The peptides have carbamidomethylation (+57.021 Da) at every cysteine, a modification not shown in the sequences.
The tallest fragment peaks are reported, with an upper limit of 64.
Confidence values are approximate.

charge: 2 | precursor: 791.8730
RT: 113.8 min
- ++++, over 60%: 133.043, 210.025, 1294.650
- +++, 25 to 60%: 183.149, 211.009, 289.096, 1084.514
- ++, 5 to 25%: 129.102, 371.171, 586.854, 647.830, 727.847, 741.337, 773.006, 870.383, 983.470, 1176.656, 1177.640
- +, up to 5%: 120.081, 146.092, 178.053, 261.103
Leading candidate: GACPITLEYTGSDAK
Estimated confidence: 90%
Molecular formula: C67H107N17O25S; Calculated mass: 1581.7345 Da; Error: -1.9 ppm; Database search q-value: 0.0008; From protein: DNA polymerase III subunit alpha (dnaEA, Q88MG5); Measured neutral mass: 1581.731 Da; Order not fixed by the main ion series: G1-A2, P4-I5, Y9-K15
Labelled peaks: 129.102 -> y1-H2O, 133.043 -> imm(C(cam)), 261.103 -> a3, 289.096 -> b3, 371.171 -> y7^2, 647.830 -> y12^2, 727.847 -> y13^2, 741.337 -> y7, 870.383 -> y8, 983.470 -> y9, 1084.514 -> y10, 1294.650 -> y12

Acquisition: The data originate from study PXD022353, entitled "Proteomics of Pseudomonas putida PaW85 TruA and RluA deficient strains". Taxon: Pseudomonas putida KT2440. Sample conditions: strain: PaW85 (KT2440 isogenic); material: whole cells; genotype: wild type; medium: M9 glucose + casamino acids; time: mid-log phase. Proteolysis: trypsin. Measured on LTQ Orbitrap XL.